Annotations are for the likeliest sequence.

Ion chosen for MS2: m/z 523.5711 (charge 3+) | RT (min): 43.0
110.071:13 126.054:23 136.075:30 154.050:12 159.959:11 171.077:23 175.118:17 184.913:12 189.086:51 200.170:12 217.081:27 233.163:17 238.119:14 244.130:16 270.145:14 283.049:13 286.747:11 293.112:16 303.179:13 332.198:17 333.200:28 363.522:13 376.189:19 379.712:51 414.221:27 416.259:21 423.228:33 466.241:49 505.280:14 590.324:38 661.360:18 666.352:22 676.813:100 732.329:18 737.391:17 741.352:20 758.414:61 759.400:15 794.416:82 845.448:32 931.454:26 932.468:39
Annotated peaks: 175.118 (y1) | 303.179 (y2) | 416.259 (y3) | 666.352 (y5) | 737.391 (y6) | 794.416 (y7) | 466.241 (y8++) | 676.813 (y11++) | 217.081 (b2) | 732.329 (y12-H2O++) | 189.086 (a2) | 293.112 (int. EY) | 110.071 (immonium H) | 136.075 (immonium Y)
Leading candidate: SEYEEHGASYIQR
Estimated probability: 0.99
PTMs: none | Elemental formula: C67H97N19O25 | Bond coverage: 8 of 12 | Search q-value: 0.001 | Measured neutral mass: 1567.691 Da | Order taken from the database: S1-E2, Y3-E5, S9-Y10

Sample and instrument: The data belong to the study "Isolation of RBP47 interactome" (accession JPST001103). The sample analysed here came from Arabidopsis thaliana. Conditions of this sample: material: leaf; extract: anti-GFP immunoprecipitate, on-bead tryptic digest. The proteins were cleaved with trypsin. Acquisition instrument: LTQ Orbitrap.